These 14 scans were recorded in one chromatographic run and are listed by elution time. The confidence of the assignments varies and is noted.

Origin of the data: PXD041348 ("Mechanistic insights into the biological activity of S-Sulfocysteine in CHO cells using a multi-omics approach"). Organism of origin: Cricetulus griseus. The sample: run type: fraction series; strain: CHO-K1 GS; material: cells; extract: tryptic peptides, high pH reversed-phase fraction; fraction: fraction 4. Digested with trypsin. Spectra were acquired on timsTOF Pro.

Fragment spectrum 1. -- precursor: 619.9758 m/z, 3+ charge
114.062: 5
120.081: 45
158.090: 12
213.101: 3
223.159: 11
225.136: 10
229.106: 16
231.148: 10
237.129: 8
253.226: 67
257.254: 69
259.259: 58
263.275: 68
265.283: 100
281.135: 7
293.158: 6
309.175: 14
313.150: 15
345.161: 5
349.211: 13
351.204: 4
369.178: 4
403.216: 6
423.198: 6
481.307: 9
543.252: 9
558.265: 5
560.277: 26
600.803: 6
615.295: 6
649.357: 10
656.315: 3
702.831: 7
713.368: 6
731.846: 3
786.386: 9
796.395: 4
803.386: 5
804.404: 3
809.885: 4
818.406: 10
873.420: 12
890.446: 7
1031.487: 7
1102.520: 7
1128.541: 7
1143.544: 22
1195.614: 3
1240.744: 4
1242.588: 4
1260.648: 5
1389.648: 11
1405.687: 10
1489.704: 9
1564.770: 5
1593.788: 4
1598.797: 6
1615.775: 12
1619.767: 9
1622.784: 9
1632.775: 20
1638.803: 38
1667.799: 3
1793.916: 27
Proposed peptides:
- (+304.21)-M(+15.99)FGGPGTSSRPSSNR, 60%
Precursor neutral mass: 1856.906 Da
Peaks accounted for: imm. F at 120.081, y5 at 560.277, y1-NH3 at 158.090, y8-NH3 at 873.420, y14-NH3 at 1389.648, y7-NH3 at 786.386, y5-NH3 at 543.252, y11-NH3 at 1128.541, y8 at 890.446, y10-NH3 at 1031.487, b4 at 713.368, y13-NH3 at 1242.588

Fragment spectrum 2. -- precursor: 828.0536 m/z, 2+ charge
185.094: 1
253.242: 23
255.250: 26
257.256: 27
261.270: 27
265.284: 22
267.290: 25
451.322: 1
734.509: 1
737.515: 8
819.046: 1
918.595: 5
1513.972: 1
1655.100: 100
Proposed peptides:
- (+304.21)-K(+304.21)PSLVAK(+304.21), 90%
Modifications: a TMTpro tag on the N-terminus, a TMTpro tag on K1 and a TMTpro tag on K7
Formula: C58[13C]21H138N12[15N]6O18
Precursor neutral mass: 1654.093 Da
Peaks accounted for: precursor at 1655.100, b1 at 737.515, y6 at 918.595, precursor-H2O 2+ at 819.046, y4 at 734.509, y1 at 451.322

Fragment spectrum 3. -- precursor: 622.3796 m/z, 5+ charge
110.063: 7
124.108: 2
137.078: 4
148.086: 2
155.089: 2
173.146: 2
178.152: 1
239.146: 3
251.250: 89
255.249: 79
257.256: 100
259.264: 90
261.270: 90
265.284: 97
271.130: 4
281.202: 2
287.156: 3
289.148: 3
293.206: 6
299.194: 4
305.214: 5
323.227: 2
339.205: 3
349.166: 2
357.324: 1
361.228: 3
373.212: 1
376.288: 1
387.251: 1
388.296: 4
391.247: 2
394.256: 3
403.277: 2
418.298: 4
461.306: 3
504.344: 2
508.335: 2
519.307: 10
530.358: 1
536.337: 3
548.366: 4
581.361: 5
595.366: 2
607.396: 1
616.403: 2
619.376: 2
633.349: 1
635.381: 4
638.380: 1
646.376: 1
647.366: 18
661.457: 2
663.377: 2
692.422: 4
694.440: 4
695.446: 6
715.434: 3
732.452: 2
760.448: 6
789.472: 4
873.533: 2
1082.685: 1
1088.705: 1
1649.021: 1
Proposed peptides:
- (+304.21)-VDQIIMAK(+304.21)PAGGPK(+304.21)PPSGK(+304.21), 90%
Modifications: a TMTpro tag on the N-terminus, a TMTpro tag on K8, a TMTpro tag on K14 and a TMTpro tag on K19
Formula: C116[13C]28H243N27[15N]8O36S
Precursor neutral mass: 3106.862 Da
Peaks accounted for: b3 at 647.366, b2 at 519.307, b4 at 760.448, cleaved tag at 305.214, y5 at 789.472, y4 at 692.422, a3 at 619.376, y2 at 508.335, y3 at 595.366, a4 at 732.452, b5 at 873.533, a1 at 376.288

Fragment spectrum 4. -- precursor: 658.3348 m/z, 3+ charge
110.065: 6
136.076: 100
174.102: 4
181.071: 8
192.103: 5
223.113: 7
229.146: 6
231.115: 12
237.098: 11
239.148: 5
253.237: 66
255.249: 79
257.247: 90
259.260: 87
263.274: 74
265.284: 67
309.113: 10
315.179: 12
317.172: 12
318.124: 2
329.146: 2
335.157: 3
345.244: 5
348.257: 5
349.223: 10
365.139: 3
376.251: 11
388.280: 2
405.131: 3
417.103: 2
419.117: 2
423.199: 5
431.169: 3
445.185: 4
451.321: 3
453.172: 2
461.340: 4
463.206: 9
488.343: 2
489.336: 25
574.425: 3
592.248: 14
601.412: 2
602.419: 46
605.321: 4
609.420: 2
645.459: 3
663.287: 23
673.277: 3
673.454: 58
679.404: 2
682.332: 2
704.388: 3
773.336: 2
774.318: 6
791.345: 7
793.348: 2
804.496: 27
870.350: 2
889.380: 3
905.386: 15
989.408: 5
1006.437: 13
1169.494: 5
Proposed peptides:
- (+304.21)-ALLAMYTNQAEQC(+57.02)R, 99%
Modifications: a TMTpro tag on the N-terminus and carbamidomethylation on C13
Formula: C77[13C]7H138N22[15N]2O26S2
Precursor neutral mass: 1971.983 Da
Peaks accounted for: imm. Y at 136.076, b4 at 673.454, b3 at 602.419, b5 at 804.496, b2 at 489.336, y5 at 663.287, y7 at 905.386, y4 at 592.248, y8 at 1006.437, b1 at 376.251, y3 at 463.206, y6 at 791.345, y6-NH3 at 774.318, y8-NH3 at 989.408, y9 at 1169.494, a1 at 348.257, a2 at 461.340, a3 at 574.425, a4 at 645.459, y2-NH3 at 318.124, internal QAE at 329.146, y6-H2O at 773.336

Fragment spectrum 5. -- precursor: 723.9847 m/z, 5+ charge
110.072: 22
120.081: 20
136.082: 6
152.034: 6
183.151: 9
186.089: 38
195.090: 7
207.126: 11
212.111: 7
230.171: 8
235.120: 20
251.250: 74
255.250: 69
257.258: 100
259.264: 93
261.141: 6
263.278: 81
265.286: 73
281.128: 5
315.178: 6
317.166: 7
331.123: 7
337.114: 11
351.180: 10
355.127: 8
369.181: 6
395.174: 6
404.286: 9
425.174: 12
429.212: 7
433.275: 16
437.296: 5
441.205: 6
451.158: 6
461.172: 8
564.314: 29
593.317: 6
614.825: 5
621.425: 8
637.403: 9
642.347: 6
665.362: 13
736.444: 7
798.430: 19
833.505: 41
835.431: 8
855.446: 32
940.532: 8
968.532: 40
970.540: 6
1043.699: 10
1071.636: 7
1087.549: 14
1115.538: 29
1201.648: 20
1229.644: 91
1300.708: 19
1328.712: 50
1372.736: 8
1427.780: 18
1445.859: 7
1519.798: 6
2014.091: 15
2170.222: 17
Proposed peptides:
- (+304.21)-AGMPHGLFNVVQGGAATGQFLC(+57.02)QHPDVAK(+304.21), 90%
Modifications: a TMTpro tag on the N-terminus, carbamidomethylation on C22 and a TMTpro tag on K29
Formula: C148[13C]14H253N41[15N]4O44S2
Precursor neutral mass: 3614.887 Da
Peaks accounted for: b9 at 1229.644, b10 at 1328.712, y5 at 833.505, b7 at 968.532, internal GGA at 186.089, b6 at 855.446, b3 at 564.314, imm. H at 110.072, imm. F at 120.081, a9 at 1201.648, a10 at 1300.708, b5 at 798.430, b11 at 1427.780, b2 at 433.275, a7 at 940.532, y3 at 621.425

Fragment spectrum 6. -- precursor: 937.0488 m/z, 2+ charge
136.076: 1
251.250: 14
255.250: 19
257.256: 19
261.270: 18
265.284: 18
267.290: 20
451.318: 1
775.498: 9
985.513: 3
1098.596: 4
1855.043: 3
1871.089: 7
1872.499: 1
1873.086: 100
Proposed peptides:
- (+304.21)-SEYTSLIPNLK(+304.21), 90%
Modifications: a TMTpro tag on the N-terminus and a TMTpro tag on K11
Formula: C73[13C]14H143N15[15N]4O25
Precursor neutral mass: 1872.083 Da
Peaks accounted for: precursor at 1873.086, y4 at 775.498, b7 at 1098.596, b6 at 985.513, imm. Y at 136.076, y1 at 451.318

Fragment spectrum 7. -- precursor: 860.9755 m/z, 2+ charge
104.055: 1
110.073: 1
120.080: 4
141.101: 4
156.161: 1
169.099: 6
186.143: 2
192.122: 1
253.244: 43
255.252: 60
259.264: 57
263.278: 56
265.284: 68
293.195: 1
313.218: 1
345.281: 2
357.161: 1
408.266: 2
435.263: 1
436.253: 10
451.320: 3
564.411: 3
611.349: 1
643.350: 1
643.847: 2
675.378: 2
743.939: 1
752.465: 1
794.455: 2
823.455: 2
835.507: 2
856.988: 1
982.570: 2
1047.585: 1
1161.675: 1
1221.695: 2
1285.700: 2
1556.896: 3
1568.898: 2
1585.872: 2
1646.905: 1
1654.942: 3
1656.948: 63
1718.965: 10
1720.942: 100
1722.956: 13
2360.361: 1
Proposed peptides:
- (+304.21)-MPAAFM(+15.99)GMLK(+304.21), 90%
Modifications: a TMTpro tag on the N-terminus, oxidation on M6 and a TMTpro tag on K10
Formula: C65[13C]14H131N13[15N]4O18S3
Precursor neutral mass: 1719.936 Da
Peaks accounted for: precursor at 1720.942, b1 at 436.253, imm. F at 120.080, y2 at 564.411, y1 at 451.320, b4 at 675.378, a1 at 408.266, y9-CH4SO at 1221.695, y9 at 1285.700, y5-CH4SO at 835.507, y9 2+ iso1 at 643.847, y6-CH4SO at 982.570, y9-CH4SO 2+ at 611.349, y4 at 752.465, y9 2+ at 643.350, imm. M at 104.055

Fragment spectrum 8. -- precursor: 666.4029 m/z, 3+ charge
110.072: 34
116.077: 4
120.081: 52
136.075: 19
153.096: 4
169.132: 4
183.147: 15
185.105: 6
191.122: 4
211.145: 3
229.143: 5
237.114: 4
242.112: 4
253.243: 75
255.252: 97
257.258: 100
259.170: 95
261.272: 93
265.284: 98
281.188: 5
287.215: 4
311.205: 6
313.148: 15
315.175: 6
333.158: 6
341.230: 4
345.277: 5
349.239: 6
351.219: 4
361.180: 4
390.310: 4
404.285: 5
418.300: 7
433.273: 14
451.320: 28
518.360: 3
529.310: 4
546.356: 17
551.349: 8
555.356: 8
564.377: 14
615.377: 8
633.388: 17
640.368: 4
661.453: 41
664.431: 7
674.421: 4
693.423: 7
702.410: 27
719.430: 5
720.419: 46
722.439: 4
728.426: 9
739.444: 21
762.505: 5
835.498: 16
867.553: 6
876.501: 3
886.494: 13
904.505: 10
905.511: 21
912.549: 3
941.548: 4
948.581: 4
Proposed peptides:
- (+304.21)-GALSSPSLAFTPIK(+304.21), 99%
Modifications: a TMTpro tag on the N-terminus and a TMTpro tag on K14
Formula: C80[13C]14H155N17[15N]4O25
Precursor neutral mass: 1996.187 Da
Peaks accounted for: imm. F at 120.081, b5 at 720.419, y3 at 661.453, y1 at 451.320, b5-H2O at 702.410, b3 at 546.356, b4 at 633.388, b2 at 433.273, b7-H2O at 886.494, b7 at 904.505, b4-H2O at 615.377, y4 at 762.505, a3 at 518.360

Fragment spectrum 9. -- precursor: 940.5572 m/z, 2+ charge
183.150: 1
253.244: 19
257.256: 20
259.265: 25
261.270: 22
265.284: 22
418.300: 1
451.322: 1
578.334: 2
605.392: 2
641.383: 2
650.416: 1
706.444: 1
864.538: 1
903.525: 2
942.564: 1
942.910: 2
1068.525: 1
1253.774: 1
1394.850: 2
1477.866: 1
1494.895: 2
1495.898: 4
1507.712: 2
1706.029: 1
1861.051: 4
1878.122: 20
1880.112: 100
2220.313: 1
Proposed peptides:
- (+304.21)-LC(+57.02)PIDITLAQK(+304.21), 90%
Modifications: a TMTpro tag on the N-terminus, carbamidomethylation on C2 and a TMTpro tag on K11
Formula: C72[13C]14H148N16[15N]4O23S
Precursor neutral mass: 1879.100 Da
Peaks accounted for: precursor at 1880.112, b2 at 578.334, y5 at 864.538, y1 at 451.322, y3 at 650.416, b1 at 418.300

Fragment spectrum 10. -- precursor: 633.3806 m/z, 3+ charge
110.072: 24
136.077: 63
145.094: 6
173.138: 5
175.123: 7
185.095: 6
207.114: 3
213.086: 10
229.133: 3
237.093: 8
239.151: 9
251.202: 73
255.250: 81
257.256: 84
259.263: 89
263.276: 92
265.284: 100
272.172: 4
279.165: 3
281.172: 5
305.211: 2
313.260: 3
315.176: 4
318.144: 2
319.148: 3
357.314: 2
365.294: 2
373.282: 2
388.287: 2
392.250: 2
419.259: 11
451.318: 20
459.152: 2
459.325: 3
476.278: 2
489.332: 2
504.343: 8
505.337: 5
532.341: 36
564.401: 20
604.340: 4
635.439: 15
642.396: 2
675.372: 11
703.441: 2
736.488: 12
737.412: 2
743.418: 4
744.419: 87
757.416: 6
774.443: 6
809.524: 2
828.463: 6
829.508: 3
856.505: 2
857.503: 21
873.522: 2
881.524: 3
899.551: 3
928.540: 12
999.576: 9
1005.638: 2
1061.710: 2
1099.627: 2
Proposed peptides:
- (+304.21)-NLPDLAAYTALK(+304.21), 99%
Modifications: a TMTpro tag on the N-terminus and a TMTpro tag on K12
Formula: C75[13C]14H146N16[15N]4O24
Precursor neutral mass: 1897.120 Da
Peaks accounted for: b4 at 744.419, imm. Y at 136.077, b2 at 532.341, b5 at 857.503, y1 at 451.318, y2 at 564.401, y3 at 635.439, y4 at 736.488, b6 at 928.540, b1 at 419.259, b7 at 999.576, a2 at 504.343, y5 at 899.551, a5 at 829.508, cleaved tag at 305.211

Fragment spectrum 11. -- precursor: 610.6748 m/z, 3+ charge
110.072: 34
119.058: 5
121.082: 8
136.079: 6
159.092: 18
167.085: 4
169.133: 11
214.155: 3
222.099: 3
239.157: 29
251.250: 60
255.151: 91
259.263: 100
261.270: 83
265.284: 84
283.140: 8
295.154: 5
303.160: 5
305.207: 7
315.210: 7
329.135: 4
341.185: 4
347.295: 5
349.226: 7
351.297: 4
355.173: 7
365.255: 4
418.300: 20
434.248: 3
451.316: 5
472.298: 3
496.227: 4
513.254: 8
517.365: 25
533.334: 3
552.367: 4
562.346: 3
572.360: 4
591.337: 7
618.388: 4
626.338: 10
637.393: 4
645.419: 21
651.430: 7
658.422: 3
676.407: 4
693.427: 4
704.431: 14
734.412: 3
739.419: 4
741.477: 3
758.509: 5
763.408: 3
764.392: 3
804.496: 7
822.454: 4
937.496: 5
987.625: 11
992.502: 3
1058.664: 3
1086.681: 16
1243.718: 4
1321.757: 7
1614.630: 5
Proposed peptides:
- (+304.21)-LVQLADM(+15.99)LLNHSR, 99%
Modifications: a TMTpro tag on the N-terminus and oxidation on M7
Formula: C73[13C]7H137N21[15N]2O23S
Precursor neutral mass: 1829.003 Da
Peaks accounted for: imm. H at 110.072, b2 at 517.365, b3 at 645.419, b1 at 418.300, y5 at 626.338, y4 at 513.254, b4 at 758.509, y4-NH3 at 496.227, y7-CH4SO at 822.454, y6 at 739.419, b4-NH3 at 741.477

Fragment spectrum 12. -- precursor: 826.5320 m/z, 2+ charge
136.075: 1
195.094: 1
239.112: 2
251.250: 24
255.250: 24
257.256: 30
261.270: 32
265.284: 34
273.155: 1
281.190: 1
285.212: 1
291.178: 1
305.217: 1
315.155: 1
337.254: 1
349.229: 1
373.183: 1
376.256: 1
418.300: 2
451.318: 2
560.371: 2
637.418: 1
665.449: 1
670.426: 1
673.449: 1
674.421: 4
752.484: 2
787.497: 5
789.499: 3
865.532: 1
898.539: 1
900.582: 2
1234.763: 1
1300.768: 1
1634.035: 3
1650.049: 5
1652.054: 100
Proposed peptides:
- (+304.21)-IQQLLSTLK(+304.21), 90%
Modifications: a TMTpro tag on the N-terminus and a TMTpro tag on K9
Formula: C63[13C]14H136N14[15N]4O20
Precursor neutral mass: 1651.049 Da
Peaks accounted for: precursor at 1652.054, b4 at 787.497, b3 at 674.421, b5 at 900.582, b1 at 418.300, y1 at 451.318, y4 at 752.484, y8 at 1234.763, y3 at 665.449

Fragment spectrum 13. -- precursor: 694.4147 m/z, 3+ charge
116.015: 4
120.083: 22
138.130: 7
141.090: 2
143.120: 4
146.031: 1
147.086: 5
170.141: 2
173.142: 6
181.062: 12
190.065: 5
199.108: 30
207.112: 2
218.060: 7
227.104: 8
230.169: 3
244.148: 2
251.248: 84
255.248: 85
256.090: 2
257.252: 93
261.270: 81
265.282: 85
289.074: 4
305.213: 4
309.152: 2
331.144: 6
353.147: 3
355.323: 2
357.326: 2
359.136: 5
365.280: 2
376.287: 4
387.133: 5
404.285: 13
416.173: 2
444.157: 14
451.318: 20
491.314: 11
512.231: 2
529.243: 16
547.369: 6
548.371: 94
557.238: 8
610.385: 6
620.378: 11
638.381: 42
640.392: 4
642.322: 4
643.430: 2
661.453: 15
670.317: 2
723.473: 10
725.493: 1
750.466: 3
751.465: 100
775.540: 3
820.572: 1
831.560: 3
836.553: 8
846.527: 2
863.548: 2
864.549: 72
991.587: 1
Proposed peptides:
- (+304.21)-VSFLIPEC(+57.02)GLLPK(+304.21), 99%
Modifications: a TMTpro tag on the N-terminus, carbamidomethylation on C8 and a TMTpro tag on K13
Formula: C85[13C]14H163N17[15N]4O24S
Precursor neutral mass: 2080.222 Da
Peaks accounted for: b4 at 751.465, y2 at 548.371, b5 at 864.549, b3 at 638.381, y1 at 451.318, y3 at 661.453, internal PEC(+57.02)G at 444.157, b1 at 404.285, b2 at 491.314, a4 at 723.473, a5 at 836.553, internal PEC(+57.02)GL at 557.238, a3 at 610.385, internal C(+57.02)GL at 331.144, internal PEC(+57.02) at 387.133, a1 at 376.287, cleaved tag at 305.213, y5 at 831.560, internal PEC(+57.02)GLL at 670.317, y6 at 991.587

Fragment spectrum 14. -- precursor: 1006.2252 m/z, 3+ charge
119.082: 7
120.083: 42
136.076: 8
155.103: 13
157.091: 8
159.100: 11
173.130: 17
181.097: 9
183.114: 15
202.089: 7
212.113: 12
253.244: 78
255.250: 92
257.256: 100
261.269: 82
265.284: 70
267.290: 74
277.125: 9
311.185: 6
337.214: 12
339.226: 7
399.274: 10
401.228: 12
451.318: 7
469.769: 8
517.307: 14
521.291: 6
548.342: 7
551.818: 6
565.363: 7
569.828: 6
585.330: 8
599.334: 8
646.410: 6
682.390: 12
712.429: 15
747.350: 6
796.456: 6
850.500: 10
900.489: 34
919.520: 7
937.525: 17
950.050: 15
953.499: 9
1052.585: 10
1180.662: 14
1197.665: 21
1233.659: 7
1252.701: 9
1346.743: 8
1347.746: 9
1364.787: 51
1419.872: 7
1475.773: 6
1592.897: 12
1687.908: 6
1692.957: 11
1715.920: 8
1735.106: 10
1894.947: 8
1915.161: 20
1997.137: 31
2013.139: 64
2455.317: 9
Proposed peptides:
- (+304.21)-LLNFGSLSNLQVTQPTVGMNFK(+304.21), 60%
Precursor neutral mass: 3015.654 Da
Peaks accounted for: y5 at 900.489, y8 at 1197.665, y3 at 712.429, y8 2+ at 599.334, b6-NH3 at 919.520, y1 at 451.318